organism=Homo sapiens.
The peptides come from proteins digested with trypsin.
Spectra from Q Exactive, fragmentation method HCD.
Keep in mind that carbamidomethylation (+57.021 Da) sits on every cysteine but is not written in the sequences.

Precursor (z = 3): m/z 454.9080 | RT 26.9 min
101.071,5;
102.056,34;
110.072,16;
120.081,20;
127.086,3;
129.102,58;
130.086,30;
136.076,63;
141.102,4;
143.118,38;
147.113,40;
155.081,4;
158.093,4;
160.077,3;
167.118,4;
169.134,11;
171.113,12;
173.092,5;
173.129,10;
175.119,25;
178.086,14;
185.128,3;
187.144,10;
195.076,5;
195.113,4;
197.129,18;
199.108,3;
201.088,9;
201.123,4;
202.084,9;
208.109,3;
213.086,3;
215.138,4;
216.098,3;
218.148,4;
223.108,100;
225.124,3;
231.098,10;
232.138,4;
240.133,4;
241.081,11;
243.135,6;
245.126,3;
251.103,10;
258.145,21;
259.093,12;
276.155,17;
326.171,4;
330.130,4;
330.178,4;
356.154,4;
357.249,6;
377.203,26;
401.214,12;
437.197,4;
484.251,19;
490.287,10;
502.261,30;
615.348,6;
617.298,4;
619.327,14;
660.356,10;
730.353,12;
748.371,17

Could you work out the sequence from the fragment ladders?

For precursor m/z 454.9080 and charge 3+: neutral mass 1361.702 Da.

For the y series, read from the C-terminus and start from water plus a proton (19.018):
y1 147.113: +128.095 = K
y2 276.155: +129.042 = E
y3 377.203: +101.048 = T
y4 490.287: +113.084 = L/I
y5 619.327: +129.040 = E
y6 748.371: +129.044 = E
From: last y ion; to: whole peptide (MH+); difference: 614.34 = a stretch that the mass alone does not identify

Here is the b series, read from the N-terminus and starting from a proton (1.007):
b 330.178: +329.171 = a stretch that the mass alone does not identify
b 401.214: +71.036 = A
b 502.261: +101.047 = T
b 615.348: +113.087 = L/I

Putting the steps together: <329.171>ATLEELTEK. This is not a full sequence. L is written for L/I.

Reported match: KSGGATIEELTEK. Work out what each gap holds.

Gap 329.171 -> KSGG (329.170)
Its calculated mass is 1361.704 Da, and the precursor gives 1361.702.

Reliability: 99%
Explained peaks: 129.102: y1-H2O+; 147.113: y1+; 102.056: E immonium; 130.086: y1-NH3+; 502.261: b6+; 377.203: y3+; 258.145: y2-H2O+; 484.251: b6-H2O+; 748.371: y6+; 276.155: y2+; 619.327: y5+; 401.214: b5+; 490.287: y4+; 202.084: SGG internal; 615.348: b7+; 330.178: b4+; 199.108: b2-NH3+